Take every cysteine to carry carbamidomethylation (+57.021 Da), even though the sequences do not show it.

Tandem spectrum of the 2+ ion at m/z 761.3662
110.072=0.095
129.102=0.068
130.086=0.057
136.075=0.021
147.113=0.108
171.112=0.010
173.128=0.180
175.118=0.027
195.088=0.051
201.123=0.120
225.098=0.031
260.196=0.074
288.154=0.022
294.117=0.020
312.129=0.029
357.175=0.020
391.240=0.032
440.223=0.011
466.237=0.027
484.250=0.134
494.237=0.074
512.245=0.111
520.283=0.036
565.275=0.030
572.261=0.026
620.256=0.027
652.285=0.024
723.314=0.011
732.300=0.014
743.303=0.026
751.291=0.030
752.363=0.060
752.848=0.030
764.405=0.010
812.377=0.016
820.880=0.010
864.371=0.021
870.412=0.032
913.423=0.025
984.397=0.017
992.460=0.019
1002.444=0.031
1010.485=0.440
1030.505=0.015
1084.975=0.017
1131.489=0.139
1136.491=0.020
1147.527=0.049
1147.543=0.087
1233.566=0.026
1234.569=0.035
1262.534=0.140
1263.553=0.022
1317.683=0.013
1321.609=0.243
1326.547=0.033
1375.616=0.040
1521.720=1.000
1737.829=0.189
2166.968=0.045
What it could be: {"TVSSHPTYEEMIK": "99%"}
PTMs: none
Matched intensity: 83%
Observed mass: 1520.718 Da
Fragment matches:
mz,ion
1521.720,prec
1010.485,y8
1321.609,y11
173.128,a2
1262.534,b11
1131.489,b10
484.250,a5
201.123,b2
512.245,b5
147.113,y1
110.072,imm. H
1147.543,y9
494.237,b5-H2O
260.196,y2
129.102,y1-H2O
752.363,prec-H2O^2
130.086,y1-NH3
1375.616,b12
520.283,y4
1234.569,y10
391.240,y3
225.098,internal SH
1002.444,b9
751.291,internal PTYEEM
565.275,y9-H2O^2
752.848,prec-NH3^2
312.129,internal SSH
620.256,internal PTYEE
913.423,y7
288.154,b3
136.075,imm. Y
294.117,internal SSH-H2O
357.175,b4-H2O
992.460,y8-H2O
812.377,y6

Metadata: The sample under study is from Arabidopsis thaliana. Experimental condition: strain: Col-0; material: root; treatment: biotin 150 µM, 1 h; extract: streptavidin pull-down of biotinylated proteins. Protease: trypsin. Mass spectrometer: Q Exactive HF. Fragments with a clear isotope pattern were recalculated as singly charged ions.